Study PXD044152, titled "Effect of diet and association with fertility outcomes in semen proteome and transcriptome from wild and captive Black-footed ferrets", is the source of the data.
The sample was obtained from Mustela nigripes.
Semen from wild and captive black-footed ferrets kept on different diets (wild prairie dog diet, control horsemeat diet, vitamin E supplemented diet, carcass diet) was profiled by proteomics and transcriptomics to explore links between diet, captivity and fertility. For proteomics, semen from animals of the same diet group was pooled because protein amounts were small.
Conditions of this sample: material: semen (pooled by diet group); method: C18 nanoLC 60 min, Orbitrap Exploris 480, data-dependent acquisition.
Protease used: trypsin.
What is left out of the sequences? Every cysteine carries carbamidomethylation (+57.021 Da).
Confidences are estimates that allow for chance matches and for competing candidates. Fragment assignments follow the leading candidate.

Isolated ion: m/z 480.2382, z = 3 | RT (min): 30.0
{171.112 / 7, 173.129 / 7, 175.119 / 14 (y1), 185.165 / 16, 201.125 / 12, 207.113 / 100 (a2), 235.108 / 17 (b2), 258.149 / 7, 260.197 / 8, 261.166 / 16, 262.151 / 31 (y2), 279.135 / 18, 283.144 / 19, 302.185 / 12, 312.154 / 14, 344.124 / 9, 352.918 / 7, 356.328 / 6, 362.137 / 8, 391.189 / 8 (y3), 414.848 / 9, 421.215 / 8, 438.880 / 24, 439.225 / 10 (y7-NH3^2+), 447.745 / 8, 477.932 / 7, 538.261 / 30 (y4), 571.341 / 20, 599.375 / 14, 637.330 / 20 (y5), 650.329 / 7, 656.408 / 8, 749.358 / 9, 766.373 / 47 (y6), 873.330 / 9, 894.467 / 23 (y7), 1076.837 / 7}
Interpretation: SFFYKEVFESR
Reliability: very strong, 99%
Alternative assignments: none
Precursor mass error: -0.1 ppm | Share of listed intensity explained: 50% | Bond coverage: 8 of 10 | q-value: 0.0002 | Source protein: A-kinase anchor protein 3 isoform X1 (AKAP3, A0A8U0NL32) | Protein positions: 249-259 | Residues the ladder does not order: S1-F2, F3-Y4